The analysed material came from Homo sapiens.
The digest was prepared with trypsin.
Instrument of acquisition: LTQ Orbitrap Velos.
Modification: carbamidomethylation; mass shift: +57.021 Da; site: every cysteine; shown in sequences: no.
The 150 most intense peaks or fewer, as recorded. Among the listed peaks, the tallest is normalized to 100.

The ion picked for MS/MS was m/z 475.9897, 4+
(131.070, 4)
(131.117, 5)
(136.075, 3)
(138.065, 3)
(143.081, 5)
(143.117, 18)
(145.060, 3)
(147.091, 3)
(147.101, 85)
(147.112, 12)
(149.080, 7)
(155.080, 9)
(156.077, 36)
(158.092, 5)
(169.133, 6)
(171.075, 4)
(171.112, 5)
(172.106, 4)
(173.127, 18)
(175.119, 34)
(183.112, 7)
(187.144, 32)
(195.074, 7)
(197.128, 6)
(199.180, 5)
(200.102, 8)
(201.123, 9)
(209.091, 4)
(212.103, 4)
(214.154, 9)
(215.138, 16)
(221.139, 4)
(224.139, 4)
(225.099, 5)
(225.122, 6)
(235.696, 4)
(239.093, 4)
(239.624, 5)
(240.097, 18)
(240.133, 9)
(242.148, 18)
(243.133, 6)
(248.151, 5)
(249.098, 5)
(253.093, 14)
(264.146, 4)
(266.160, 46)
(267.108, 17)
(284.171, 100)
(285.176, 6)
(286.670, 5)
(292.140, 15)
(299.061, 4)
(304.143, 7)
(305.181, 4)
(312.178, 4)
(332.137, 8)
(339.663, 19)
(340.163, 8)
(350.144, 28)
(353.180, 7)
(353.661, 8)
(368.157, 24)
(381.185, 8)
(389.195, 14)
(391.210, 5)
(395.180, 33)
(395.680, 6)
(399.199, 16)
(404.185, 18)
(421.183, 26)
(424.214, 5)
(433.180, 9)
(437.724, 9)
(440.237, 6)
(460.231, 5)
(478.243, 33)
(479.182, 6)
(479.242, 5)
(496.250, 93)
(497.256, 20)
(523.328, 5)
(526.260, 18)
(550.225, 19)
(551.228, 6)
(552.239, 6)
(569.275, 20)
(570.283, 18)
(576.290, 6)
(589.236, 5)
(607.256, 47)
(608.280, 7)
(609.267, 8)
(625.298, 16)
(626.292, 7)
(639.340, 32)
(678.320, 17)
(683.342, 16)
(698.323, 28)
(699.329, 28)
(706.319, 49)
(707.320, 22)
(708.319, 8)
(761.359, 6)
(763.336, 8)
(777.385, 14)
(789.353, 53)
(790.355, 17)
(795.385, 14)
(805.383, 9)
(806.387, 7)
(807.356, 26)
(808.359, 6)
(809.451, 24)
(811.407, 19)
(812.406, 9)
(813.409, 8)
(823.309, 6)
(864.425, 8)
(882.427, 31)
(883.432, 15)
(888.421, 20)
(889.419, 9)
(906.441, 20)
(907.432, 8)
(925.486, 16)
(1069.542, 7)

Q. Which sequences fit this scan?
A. VPGHEEGVTISGLEPDHK, 0.99

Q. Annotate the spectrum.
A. 147.112 y1+, 284.171 y2+, 399.199 y3+, 200.102 y3++, 496.250 y4+, 625.298 y5+, 795.385 y7+, 882.427 y8+, 197.128 b2+, 391.210 b4+, 706.319 b7+, 353.661 b7++, 805.383 b8+, 906.441 b9+, 266.160 y2-H2O+, 381.185 y3-H2O+, 478.243 y4-H2O+, 239.624 y4-H2O++, 304.143 y5-H2O++, 777.385 y7-H2O+, 389.195 y7-H2O++, 864.425 y8-H2O+, 888.421 b9-H2O+, 169.133 a2+, 678.320 a7+, 292.140 int(PGH), 350.144 int(PDH), 421.183 int(PGHE), 550.225 int(PGHEE), 285.176 y2+ isotope, 497.256 y4+ isotope, 551.228 int(PGHEE) isotope, 707.320 b7+ isotope, 708.319 b7+ 2nd isotope, 806.387 b8+ isotope, 883.432 y8+ isotope, 889.419 b9-H2O+ isotope
Likely also present: EQLQLLEEQHR (3+, m/z 474.92): 175.119 y1+, 312.178 y2+, 440.237 y3+, 569.275 y4+, 698.323 y5+, 811.407 y6+